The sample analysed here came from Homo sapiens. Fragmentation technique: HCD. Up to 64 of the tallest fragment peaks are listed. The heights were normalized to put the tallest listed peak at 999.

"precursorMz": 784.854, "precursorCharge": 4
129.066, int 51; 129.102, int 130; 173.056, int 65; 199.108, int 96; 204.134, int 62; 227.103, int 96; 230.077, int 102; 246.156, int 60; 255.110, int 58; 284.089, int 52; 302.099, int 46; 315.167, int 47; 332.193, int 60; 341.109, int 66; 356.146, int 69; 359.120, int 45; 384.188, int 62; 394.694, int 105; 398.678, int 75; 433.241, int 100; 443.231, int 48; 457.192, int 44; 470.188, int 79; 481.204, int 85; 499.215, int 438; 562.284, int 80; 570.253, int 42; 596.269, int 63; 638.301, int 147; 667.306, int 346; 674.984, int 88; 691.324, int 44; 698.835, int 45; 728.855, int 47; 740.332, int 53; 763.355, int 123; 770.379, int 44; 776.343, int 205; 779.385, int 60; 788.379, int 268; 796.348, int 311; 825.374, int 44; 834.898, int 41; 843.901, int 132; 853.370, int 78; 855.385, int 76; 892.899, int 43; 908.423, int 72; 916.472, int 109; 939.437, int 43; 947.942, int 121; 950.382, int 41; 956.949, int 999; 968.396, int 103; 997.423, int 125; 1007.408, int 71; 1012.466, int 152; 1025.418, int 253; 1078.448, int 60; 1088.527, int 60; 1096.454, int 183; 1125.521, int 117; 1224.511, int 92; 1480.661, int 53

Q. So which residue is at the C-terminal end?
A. K (lysine).

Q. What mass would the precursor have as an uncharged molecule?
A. The m/z less the proton mass (1.00728), all multiplied by 4, is 3135.387 Da.

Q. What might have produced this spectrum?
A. (-17.03)-QGSKDPAEGDGAQPEETPRDGDKPEETQGK (0.99)

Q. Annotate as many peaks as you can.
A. y2 +GK (204.134) | y3 +Q (332.193) | y4 +T (433.241) | y5 +E (562.284) | y6 +E (691.324) | y7 +P (788.379) | y7(2+) (394.694) | y8 +K (916.472) | y10 +GD (1088.527) | y13(2+) +PRD (728.855) | y14(2+) +T (779.385) | y15(2+) +E (843.901) | y16(2+) +E (908.423) | y17(2+) +P (956.949) | y17(3+) (638.301) | b4 (384.188) | b5 +D (499.215) | b6 +P (596.269) | b7 +A (667.306) | b8 +E (796.348) | b8(2+) (398.678) | b9 +G (853.370) | b10 +D (968.396) | b11 +G (1025.418) | b12 +A (1096.454) | b13 +Q (1224.511) | y1-H2O (129.102) | y3-NH3 (315.167) | y15-H2O(2+) (834.898) | y17-H2O(2+) (947.942) | y18-NH3(2+) (1012.466) | b5-H2O (481.204) | b10-H2O (950.382) | b11-H2O (1007.408) | b12-H2O (1078.448) | a9 (825.374) | a11 (997.423) | internal-GA (129.066) | internal-GD (173.056) | internal-TP (199.108) | internal-PE (227.103) | internal-GDG (230.077) | internal-EGD-H2O (284.089) | internal-EGD (302.099) | internal-PEE (356.146) | internal-EGDG (359.120) | internal-PEET (457.192) | internal-PAEGD (470.188)

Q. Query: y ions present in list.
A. y2, y3, y4, y5, y6, y7, y8, y10, y13, y14, y15, y16 and y17.